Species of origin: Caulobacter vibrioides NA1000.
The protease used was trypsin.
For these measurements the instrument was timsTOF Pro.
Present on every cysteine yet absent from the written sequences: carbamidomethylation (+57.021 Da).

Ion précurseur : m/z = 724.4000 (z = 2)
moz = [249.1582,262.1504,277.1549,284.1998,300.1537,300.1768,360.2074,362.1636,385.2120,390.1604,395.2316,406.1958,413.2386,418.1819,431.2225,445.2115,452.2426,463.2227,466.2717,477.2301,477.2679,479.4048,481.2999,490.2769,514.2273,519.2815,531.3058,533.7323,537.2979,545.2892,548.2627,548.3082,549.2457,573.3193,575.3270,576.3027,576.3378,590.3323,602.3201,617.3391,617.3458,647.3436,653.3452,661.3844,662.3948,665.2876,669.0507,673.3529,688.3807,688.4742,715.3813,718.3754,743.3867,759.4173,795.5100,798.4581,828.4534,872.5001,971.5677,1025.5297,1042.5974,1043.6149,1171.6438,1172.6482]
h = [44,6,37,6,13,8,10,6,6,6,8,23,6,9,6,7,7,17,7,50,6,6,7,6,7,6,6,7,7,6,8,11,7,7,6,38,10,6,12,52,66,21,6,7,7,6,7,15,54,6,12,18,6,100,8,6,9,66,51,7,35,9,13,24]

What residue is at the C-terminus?
Arginine, R.

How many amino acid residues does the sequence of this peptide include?
Its length is 13 residues.

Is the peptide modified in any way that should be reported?
No modification to report.

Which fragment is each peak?
249.1582	a2
277.1549	b2
300.1537	internal-EAV
406.1958	b3
413.2386	internal-IEAV
477.2301	b4
548.3082	a5
576.3027	b5
617.3391	y5
688.3807	y6
759.4173	y7
872.5001	y8
971.5677	y9
1042.5974	y10
1171.6438	y11

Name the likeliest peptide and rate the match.
  YIEAVIAAPTPFR, very high

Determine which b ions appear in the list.
b2, b3, b4 and b5.

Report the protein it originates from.
Exodeoxyribonuclease III (CCNA_02090, A0A0H3C856), residues 94 to 106.

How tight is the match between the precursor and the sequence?
Expected m/z 724.4008; deviation -1.1 ppm.